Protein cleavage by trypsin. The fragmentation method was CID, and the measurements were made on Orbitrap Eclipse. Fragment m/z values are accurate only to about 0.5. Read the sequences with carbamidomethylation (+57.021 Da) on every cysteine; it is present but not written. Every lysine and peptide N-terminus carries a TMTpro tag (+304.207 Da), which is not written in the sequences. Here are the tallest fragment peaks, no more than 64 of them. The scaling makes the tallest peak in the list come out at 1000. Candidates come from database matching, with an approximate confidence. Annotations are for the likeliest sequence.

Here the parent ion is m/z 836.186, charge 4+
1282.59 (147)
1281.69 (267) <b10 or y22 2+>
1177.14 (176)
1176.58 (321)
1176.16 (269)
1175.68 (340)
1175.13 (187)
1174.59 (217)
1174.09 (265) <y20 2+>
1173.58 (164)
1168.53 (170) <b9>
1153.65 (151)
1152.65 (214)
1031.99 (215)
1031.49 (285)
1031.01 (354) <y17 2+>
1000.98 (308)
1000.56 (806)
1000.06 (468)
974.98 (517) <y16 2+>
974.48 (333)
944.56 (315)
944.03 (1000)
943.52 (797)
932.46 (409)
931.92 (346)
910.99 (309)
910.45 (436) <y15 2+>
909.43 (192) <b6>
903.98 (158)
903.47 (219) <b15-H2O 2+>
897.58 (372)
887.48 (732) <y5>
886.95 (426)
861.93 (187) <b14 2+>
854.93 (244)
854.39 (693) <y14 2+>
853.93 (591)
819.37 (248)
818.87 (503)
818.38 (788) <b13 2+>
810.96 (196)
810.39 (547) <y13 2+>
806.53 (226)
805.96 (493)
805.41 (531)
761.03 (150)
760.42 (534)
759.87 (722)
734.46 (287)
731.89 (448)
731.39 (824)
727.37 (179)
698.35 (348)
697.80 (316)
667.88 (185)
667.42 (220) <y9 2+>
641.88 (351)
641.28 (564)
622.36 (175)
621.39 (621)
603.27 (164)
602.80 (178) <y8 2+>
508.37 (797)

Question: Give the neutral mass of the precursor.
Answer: With 1.00728 as the proton mass, (m/z − 1.00728) × 4 = 3340.715 Da.

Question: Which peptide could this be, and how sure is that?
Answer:
  GFAEAESDGIIQISTGGAEFLGGQHNK (99%)

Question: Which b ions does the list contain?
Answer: b6, b9, b13 and b14.

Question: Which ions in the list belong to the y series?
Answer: y5, y8, y9, y13, y14, y15, y16, y17 and y20.